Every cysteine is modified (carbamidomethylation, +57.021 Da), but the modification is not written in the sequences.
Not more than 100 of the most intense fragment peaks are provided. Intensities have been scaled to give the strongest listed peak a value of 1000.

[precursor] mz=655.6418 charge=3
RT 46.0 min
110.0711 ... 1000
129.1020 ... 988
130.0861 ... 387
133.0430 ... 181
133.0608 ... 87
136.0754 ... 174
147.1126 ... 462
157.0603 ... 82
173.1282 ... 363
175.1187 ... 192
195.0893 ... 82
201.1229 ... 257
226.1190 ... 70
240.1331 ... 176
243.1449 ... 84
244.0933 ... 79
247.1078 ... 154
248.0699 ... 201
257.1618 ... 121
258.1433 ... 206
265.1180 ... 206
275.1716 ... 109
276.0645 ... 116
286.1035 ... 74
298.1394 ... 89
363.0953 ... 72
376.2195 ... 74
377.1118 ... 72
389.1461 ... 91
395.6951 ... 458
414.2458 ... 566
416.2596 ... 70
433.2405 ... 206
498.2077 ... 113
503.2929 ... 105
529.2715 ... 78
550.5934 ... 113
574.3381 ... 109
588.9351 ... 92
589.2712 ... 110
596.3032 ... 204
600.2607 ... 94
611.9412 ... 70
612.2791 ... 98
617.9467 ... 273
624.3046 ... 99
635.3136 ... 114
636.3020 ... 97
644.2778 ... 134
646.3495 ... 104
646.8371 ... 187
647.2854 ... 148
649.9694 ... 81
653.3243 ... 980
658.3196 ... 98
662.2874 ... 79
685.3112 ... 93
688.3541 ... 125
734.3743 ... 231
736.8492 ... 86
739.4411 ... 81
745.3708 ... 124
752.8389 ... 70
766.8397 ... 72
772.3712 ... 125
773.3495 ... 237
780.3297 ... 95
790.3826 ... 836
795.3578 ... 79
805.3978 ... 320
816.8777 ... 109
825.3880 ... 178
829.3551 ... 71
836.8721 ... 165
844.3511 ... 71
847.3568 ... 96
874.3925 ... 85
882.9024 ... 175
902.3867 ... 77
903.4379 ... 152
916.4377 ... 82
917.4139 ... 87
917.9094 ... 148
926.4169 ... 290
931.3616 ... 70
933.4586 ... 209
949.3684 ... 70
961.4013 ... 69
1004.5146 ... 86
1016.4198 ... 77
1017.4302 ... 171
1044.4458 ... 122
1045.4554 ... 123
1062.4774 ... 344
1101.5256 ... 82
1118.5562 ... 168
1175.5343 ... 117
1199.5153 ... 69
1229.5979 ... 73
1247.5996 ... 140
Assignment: LSDCNKENTLHGYGTQK
Match confidence: 99%
Calculated mass: 1963.9058 Da; Precursor error: -1.1 ppm; Matched intensity: 68%; Backbone bonds with an ion: 15 of 16; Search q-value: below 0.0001
Peak labels: 147.11 is y1, 275.17 is y2, 376.22 is y3, 433.24 is y4, 596.30 is y5, 653.32 is y6, 790.38 is y7, 395.70 is y7^2, 1004.51 is y9, 1118.56 is y10, 1247.60 is y11, 624.30 is y11^2, 688.35 is y12^2, 745.37 is y13^2, 825.39 is y14^2, 550.59 is y14^3, 882.90 is y15^2, 588.94 is y15^3, 926.42 is y16^2, 617.95 is y16^3, 201.12 is b2, 847.36 is b7, 961.40 is b8, 1175.53 is b10, 685.31 is b12^2, 766.84 is b13^2, 795.36 is b14^2, 129.10 is y1-H2O, 130.09 is y1-NH3, 257.16 is y2-H2O, 258.14 is y2-NH3, 635.31 is y6-H2O, 636.30 is y6-NH3, 772.37 is y7-H2O, 773.35 is y7-NH3, 1101.53 is y10-NH3, 1229.60 is y11-H2O, 816.88 is y14-NH3^2, 874.39 is y15-NH3^2, 917.41 is y16-H2O^2, 917.91 is y16-NH3^2, 298.14 is b3-H2O, 829.36 is b7-H2O, 1044.45 is b9-H2O, 836.87 is b15-H2O^2, 173.13 is a2, 649.97 is parent-NH3^3, 195.09 is int HG, 243.14 is int NK, 244.09 is int EN, 248.07 is int DC-CO, 276.06 is int DC, 363.10 is int SDC, 110.07 is Imm-H, 133.04 is Imm-C(cam), 136.08 is Imm-Y, 589.27 is y15^3 iso1, 1045.46 is b9-H2O iso1
Apparently also in the isolation window: EYNEDEDPAAR/2 at m/z 654.77, with 175.12 is y1, 414.25 is y4, 529.27 is y5, 902.39 is y8, 1016.42 is y9

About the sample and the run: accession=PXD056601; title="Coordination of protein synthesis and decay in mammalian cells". Origin (species): Mus musculus. Proteolytic enzyme: trypsin. Mass spectrometer Orbitrap Exploris 480, fragmentation HCD.